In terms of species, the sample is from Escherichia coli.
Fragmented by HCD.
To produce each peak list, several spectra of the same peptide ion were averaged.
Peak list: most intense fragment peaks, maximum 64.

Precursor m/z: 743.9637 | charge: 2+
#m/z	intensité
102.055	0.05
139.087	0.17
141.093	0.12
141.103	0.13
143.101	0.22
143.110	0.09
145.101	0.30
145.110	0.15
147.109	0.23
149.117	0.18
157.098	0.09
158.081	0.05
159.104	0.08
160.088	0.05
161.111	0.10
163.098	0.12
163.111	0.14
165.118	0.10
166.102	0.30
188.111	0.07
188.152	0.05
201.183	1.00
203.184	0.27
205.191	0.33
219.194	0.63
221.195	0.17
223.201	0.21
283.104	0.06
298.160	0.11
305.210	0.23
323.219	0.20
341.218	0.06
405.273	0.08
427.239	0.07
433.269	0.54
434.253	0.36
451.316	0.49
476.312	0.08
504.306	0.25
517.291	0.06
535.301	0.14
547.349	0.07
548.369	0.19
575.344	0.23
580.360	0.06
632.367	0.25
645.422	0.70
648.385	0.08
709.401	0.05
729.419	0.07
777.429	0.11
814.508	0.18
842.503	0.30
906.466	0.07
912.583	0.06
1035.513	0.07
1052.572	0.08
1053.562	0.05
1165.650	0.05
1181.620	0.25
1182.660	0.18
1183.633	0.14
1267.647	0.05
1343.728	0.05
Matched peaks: 451.316 y1 +K[+304.2054], 548.369 y2 +P, 645.422 y3 +P, 912.583 y6 +GPL, 433.269 b1 +[+304.2054]-Q, 504.306 b2 +A, 575.344 b3 +A, 632.367 b4 +G, 729.419 b5 +P, 842.503 b6 +L, 405.273 a1, 476.312 a2, 547.349 a3, 814.508 a6, 305.210 cleaved tag
Peptide call: [+304.2054]-QAAGPLPPK[+304.2054]
Probability correct: 0.99
Other contenders: none close
Modified residues: an iTRAQ 8-plex tag on the N-terminus and an iTRAQ 8-plex tag on K9 | Chemical formula: C54[13C]14H115N17[15N]2O17 | Intensity explained: 32% | Bond coverage: 8 of 8 | Residues whose order the peaks leave open: none